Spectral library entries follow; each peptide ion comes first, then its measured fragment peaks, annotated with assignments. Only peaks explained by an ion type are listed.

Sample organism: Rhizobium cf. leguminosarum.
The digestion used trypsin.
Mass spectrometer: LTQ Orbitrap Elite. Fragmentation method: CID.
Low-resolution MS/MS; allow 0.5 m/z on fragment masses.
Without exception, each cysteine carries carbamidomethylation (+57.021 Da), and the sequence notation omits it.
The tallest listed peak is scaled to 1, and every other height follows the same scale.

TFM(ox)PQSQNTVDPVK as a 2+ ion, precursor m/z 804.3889
343.00 [0.111] y3
458.02 [0.120] y4
557.14 [0.042] y5
606.57 [0.117] y11++
658.25 [0.045] y6
680.53 [0.451] y12++
772.27 [0.204] y7
900.36 [0.048] y8
987.35 [0.146] y9
1133.30 [0.042] b10-NH3
1150.30 [0.055] b10
1151.22 [0.044] b10 M+1
1194.48 [0.057] y11-H2O
1212.46 [1.000] y11
1213.45 [0.559] y11 M+1
1265.32 [0.097] b11
1266.39 [0.042] b11 M+1
How sure: secure

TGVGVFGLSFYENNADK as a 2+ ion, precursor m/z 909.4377
414.09 [0.096] b5
447.07 [0.070] y4
543.14 [0.155] b6-H2O or y5-H2O
561.16 [0.235] y5 or b6
600.20 [0.099] b7-H2O
690.16 [0.173] y6
713.21 [0.285] b8-H2O
714.32 [0.097] b8-H2O M+1
731.27 [0.103] b8
800.29 [0.130] b9-H2O
818.40 [0.082] b9
830.30 [0.092] y15++
853.21 [0.344] y7
854.21 [0.141] y7 M+1
900.27 [0.095] p-H2O++
1000.40 [0.322] y8
1001.30 [0.153] y8 M+1
1070.37 [0.080] y9-NH3
1087.31 [1.000] y9
1088.36 [0.393] y9 M+1
1110.47 [0.061] b11-H2O
1200.47 [0.177] y10
1201.41 [0.124] y10 M+1
1257.46 [0.705] y11
1258.47 [0.392] y11 M+1
1387.55 [0.093] y12-NH3
1404.55 [0.784] y12
1405.50 [0.434] y12 M+1
1556.66 [0.090] b15
1560.74 [0.071] y14
1671.62 [0.083] b16
1672.70 [0.069] b16 M+1
How sure: secure

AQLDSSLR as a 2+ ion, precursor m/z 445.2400
174.89 [0.036] y1
182.84 [0.117] b2-NH3
199.84 [0.436] b2
313.01 [0.149] b3
375.08 [0.036] y3
409.58 [0.068] y7++
410.03 [0.033] b4-H2O
428.02 [0.128] b4
429.06 [0.023] b4 M+1
436.52 [0.405] p-H2O++
462.10 [0.086] y4
462.97 [0.012] y4 M+1
515.09 [0.014] b5
577.15 [0.348] y5
578.17 [0.084] y5 M+1
690.27 [1.000] y6
691.22 [0.303] y6 M+1
How sure: secure

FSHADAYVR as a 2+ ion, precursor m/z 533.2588
273.97 [0.027] y2
354.01 [0.060] b3-H2O
354.99 [0.015] b3-H2O M+1
372.09 [0.087] b3
416.21 [1.000] y7++
437.17 [0.038] y3
443.04 [0.049] b4
444.17 [0.018] b4 M+1
459.66 [0.120] y8++
508.18 [0.107] y4
509.18 [0.034] y4 M+1
524.29 [0.241] p-H2O++
558.16 [0.037] b5
559.27 [0.012] b5 M+1
623.26 [0.157] y5
624.22 [0.059] y5 M+1
694.28 [0.270] y6
695.29 [0.114] y6 M+1
831.36 [0.072] y7
832.30 [0.013] y7 M+1
How sure: secure

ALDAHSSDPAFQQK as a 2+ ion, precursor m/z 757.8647
299.92 [0.029] b3
354.03 [0.048] b4-NH3
385.05 [0.047] y3-H2O
386.00 [0.064] y3-NH3
508.05 [0.188] b5
550.15 [0.079] y4
572.72 [0.168] y10++
577.17 [0.038] b6-H2O
595.12 [0.114] b6
596.16 [0.038] b6 M+1
599.23 [0.119] y11-H2O++
608.16 [0.154] y11++
621.19 [0.027] y5
664.11 [0.032] b7-H2O
665.67 [0.125] y12++
700.22 [0.028] y6-H2O
701.18 [0.044] y6-NH3
718.28 [1.000] y6
719.25 [0.270] y6 M+1
722.39 [0.076] y13++
748.79 [0.244] p-H2O++
779.19 [0.144] b8-H2O
797.19 [0.735] b8
798.20 [0.225] b8 M+1
833.23 [0.086] y7
920.29 [0.144] y8
921.29 [0.066] y8 M+1
965.35 [0.062] b10
966.20 [0.033] b10 M+1
1007.36 [0.361] y9
1008.35 [0.145] y9 M+1
1112.46 [0.113] b11
1113.37 [0.065] b11 M+1
1144.46 [0.093] y10
1145.38 [0.051] y10 M+1
1240.39 [0.073] b12
1368.43 [0.039] b13
1369.56 [0.035] b13 M+1
How sure: secure

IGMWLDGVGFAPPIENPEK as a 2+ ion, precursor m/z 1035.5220
844.28 [0.077] a8
872.22 [0.113] b8
906.21 [0.090] y8-NH3
923.23 [1.000] y8
924.23 [0.391] y8 M+1
929.29 [0.225] b9
930.25 [0.068] b9 M+1
994.27 [0.334] y9
995.28 [0.192] y9 M+1
1058.42 [0.076] b10-H2O
1076.28 [0.067] b10
1129.30 [0.177] b11-H2O
1130.30 [0.080] b11-H2O M+1
1141.37 [0.320] y10
1142.43 [0.122] y10 M+1
1147.37 [0.408] b11
1148.31 [0.227] b11 M+1
1198.39 [0.605] y11
1199.39 [0.359] y11 M+1
1297.42 [0.067] y12
1354.53 [0.270] y13
1355.48 [0.180] y13 M+1
1469.52 [0.153] y14
1583.47 [0.133] b15
How sure: secure